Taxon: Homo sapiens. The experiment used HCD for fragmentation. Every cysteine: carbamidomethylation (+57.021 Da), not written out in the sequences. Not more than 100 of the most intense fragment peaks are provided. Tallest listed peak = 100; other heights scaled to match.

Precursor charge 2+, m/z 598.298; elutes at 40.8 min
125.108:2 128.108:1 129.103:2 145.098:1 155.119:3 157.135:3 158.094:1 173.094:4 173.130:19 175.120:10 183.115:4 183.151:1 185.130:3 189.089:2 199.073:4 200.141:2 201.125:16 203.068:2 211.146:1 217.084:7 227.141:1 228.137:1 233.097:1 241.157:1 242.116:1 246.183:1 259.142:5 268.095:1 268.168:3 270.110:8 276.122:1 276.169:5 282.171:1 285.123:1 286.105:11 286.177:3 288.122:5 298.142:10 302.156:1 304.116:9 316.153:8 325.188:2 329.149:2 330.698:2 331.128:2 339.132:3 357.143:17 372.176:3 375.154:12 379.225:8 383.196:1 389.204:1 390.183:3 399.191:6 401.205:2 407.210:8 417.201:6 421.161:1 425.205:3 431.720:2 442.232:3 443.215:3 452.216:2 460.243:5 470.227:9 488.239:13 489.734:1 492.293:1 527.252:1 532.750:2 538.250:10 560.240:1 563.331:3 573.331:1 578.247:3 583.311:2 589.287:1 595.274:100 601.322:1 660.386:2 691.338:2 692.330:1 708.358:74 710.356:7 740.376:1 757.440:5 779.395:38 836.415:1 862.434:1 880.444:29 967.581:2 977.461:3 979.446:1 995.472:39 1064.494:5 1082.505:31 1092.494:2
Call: LSDTAIGMMTR, probability 99%
Matched intensity: 84%
Backbone bonds with an ion: 10 of 10
Protein match: Protein VAC14 homolog (VAC14, Q08AM6)
Protein positions: 408-418
Species: Homo sapiens
Observed mass: 1194.581 Da
Fragment ions:
595.274  y5
708.358  y6
995.472  y9
779.395  y7
1082.505  y10
880.444  y8
173.130  a2
201.125  b2
488.239  b5
375.154  internal SDTA
286.105  internal SDT-H2O
538.250  y4
298.142  y5++
175.120  y1
470.227  b5-H2O
304.116  internal SDT
270.110  internal DTA-H2O
316.153  b3
407.210  y3
217.084  internal DT
417.201  b4
399.191  b4-H2O
1064.494  y10-H2O
460.243  a5
288.122  internal DTA
259.142  y2-NH3
276.169  y2
199.073  internal DT-H2O
173.094  internal TA
183.115  b2-H2O
578.247  y5-NH3
286.177  internal TAI
390.183  y3-NH3
977.461  y9-H2O
185.130  internal AI
268.168  internal TAI-H2O
157.135  internal AI-CO
189.089  internal DT-CO
401.205  internal DTAI
203.068  internal SD
431.720  y8-H2O++
691.338  y6-NH3
583.311  b6-H2O
532.750  y10-H2O++
601.322  b6
145.098  internal TA-CO
389.204  a4
158.094  y1-NH3
302.156  internal IGM
862.434  y8-H2O
233.097  internal MT
421.161  internal GMMT
573.331  a6